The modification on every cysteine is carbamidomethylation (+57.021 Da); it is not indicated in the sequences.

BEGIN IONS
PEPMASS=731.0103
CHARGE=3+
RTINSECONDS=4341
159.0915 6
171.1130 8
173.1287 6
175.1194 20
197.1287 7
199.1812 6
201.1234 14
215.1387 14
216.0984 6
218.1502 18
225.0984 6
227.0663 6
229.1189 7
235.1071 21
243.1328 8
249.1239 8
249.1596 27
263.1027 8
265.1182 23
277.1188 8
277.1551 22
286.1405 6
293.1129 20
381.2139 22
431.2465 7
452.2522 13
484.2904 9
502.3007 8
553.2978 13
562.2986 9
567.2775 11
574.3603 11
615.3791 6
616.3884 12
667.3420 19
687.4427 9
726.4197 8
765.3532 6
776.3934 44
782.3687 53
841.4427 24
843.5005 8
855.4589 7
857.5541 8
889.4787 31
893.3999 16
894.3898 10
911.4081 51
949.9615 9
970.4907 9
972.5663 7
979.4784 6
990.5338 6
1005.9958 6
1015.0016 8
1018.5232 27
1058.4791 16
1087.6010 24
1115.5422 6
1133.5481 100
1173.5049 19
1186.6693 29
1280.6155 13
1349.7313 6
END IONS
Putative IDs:
1. YELRVDLEDFEN(+0.98)NTAYAK (confidence 80%)
2. YELRVDLEDFENN(+0.98)TAYAK (confidence 20%)
The peaks do not settle the modification site.
Source protein: Microfibril-associated glycoprotein 4 (MFAP4, P55083); Residues: 126-143
Ions assigned for the leading candidate: {"218.15": "y2", "381.21": "y3", "452.25": "y4", "553.30": "y5", "277.16": "y5^2+", "667.34": "y6", "782.37": "y7", "911.41": "y8", "1058.48": "y9", "1173.50": "y10", "949.96": "y16^2+", "293.11": "b2", "562.30": "b4", "776.39": "b6", "889.48": "b7", "1018.52": "b8", "1133.55": "b9", "567.28": "b9^2+", "1280.62": "b10", "201.12": "y2-17", "893.40": "y8-18", "894.39": "y8-17", "1115.54": "b9-18", "265.12": "a2", "215.14": "int(EL-28)", "216.10": "int(NT)", "229.12": "int(DL)", "235.11": "int(AY)", "243.13": "int(EL)", "249.12": "int(FE-28)", "263.10": "int(DF)", "277.12": "int(FE)", "484.29": "int(LRVD)"}

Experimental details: The origin of the sample is Homo sapiens. Recorded for this sample: material: lung tissue; clinical group: lung adenocarcinoma tumor; method: nanoLC-MS/MS, Q Exactive Plus, data-dependent, label-free. Digestion: trypsin. Fragmented by HCD.